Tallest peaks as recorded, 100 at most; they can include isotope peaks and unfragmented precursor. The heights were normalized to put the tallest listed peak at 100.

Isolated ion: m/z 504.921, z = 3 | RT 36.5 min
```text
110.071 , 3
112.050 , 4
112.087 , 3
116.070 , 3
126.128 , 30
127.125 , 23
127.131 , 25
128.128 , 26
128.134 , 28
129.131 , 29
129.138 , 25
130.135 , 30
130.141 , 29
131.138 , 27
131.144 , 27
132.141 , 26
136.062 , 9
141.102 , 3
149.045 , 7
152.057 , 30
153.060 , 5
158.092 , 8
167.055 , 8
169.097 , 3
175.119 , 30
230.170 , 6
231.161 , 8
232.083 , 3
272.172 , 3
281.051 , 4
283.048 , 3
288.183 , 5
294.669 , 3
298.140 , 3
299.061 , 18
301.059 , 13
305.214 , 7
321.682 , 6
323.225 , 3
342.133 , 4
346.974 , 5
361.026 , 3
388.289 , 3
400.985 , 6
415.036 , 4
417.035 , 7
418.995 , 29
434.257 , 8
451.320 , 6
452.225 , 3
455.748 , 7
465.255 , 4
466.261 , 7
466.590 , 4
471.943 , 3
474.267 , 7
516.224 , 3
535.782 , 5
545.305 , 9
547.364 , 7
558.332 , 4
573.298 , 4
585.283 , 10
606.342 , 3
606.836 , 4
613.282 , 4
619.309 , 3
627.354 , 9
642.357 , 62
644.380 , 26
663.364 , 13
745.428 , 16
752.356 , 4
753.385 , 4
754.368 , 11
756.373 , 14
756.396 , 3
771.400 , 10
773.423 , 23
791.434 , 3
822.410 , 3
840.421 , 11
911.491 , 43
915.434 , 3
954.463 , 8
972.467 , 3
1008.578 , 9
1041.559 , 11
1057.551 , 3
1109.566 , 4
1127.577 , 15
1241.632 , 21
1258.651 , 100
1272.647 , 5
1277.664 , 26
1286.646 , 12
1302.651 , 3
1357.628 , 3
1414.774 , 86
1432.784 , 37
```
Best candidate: [TMTpro]-RNS[Phospho]EPAEGLR - 99%
PTMs: a TMTpro tag on the N-terminus and phosphorylation on S3; Chemical formula: C53[13C]7H103N18[15N]2O23P; Bond coverage: 8 of 9; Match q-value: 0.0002
Fragment annotation:
* 112.09 = R-NH3 immonium
* 126.13 = reporter ion
* 127.13 = reporter ion
* 127.13 = reporter ion
* 128.13 = reporter ion
* 128.13 = reporter ion
* 129.13 = reporter ion
* 129.14 = reporter ion
* 130.14 = reporter ion
* 130.14 = reporter ion
* 131.14 = reporter ion
* 131.14 = reporter ion
* 132.14 = reporter ion
* 158.09 = y1-NH3+
* 175.12 = y1+
* 231.16 = b1++
* 288.18 = b2++
* 298.14 = int. EPA
* 305.21 = intact tag
* 321.68 = y6++
* 474.27 = y4+
* 535.78 = b7-H3PO4++
* 545.31 = y5+
* 547.36 = a2+
* 558.33 = b2-NH3+
* 613.28 = b8++
* 642.36 = y6+
* 644.38 = b3-H3PO4+
* 753.39 = y7-H2O+
* 754.37 = y7-NH3+
* 771.40 = y7+
* 773.42 = b4-H3PO4+
* 840.42 = y8-H3PO4+
* 954.46 = y9-H3PO4+
* 1127.58 = b8-H3PO4+

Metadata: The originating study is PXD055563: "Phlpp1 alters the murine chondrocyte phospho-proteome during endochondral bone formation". The specimen is from Mus musculus. Recorded for this sample: material: chondrocytes; extract: phosphopeptide enriched (Fe-NTA); fraction: 06. Proteolysis: trypsin. MS instrument: Orbitrap Fusion Lumos.